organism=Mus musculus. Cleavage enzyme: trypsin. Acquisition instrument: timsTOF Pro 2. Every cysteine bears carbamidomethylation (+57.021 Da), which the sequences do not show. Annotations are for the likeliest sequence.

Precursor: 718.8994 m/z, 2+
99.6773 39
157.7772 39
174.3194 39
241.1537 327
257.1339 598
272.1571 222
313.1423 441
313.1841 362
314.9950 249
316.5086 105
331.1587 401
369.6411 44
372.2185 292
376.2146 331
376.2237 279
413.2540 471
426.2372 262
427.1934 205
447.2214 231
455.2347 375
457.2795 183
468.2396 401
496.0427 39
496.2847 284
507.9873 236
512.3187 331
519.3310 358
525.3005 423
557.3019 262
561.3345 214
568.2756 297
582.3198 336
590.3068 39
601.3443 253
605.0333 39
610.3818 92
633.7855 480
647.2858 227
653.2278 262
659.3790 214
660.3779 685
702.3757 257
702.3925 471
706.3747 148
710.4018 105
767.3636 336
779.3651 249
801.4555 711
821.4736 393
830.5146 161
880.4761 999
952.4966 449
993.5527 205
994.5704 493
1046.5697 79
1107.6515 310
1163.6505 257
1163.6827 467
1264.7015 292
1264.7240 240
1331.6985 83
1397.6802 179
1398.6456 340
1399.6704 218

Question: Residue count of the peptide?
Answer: The peptide has 13 residues.

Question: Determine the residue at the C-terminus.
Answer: Lysine, K.

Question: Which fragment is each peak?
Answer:
- 272.1571: internal TGL
- 331.1587: b4
- 376.2146: y3
- 376.2237: internal LYV
- 426.2372: b5-H2O
- 659.3790: y12-H2O(2+)
- 702.3757: b7-H2O
- 710.4018: precursor-NH3(2+)
- 801.4555: b8-H2O
- 880.4761: y7
- 993.5527: y8
- 1163.6827: y10
- 1264.7240: y11

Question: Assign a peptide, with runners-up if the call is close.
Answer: TATGLLYVIETQK
Certainty: very high

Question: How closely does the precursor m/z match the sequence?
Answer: Calculated m/z: 718.9034; error: -5.6 ppm.

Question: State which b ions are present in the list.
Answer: b4.

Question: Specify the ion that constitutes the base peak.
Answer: It is y7 at m/z 880.4761: the last 7 residues (YVIETQK), charge 1+.

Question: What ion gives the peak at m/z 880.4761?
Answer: The peak at m/z 880.4761 is assigned to y7, which represents the last 7 residues (YVIETQK), charge 1+.